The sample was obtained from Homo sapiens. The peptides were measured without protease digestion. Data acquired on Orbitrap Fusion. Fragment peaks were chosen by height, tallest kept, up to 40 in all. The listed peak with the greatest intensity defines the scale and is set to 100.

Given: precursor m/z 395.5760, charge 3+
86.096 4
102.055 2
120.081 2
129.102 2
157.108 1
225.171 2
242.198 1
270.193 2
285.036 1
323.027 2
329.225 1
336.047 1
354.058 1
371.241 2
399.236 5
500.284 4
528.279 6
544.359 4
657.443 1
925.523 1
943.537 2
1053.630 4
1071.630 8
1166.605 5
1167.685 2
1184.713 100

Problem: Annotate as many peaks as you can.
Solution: 86.096 (imm(L/I)); 102.055 (imm(E)); 242.198 (a2); 270.193 (b2); 329.225 (y5^2+); 371.241 (a3); 399.236 (b3); 500.284 (a4); 528.279 (b4); 544.359 (y4); 657.443 (y5); 925.523 (b7); 1184.713 (precursor)

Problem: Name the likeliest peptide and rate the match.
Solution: RLEELQRKL [near certain, 98%]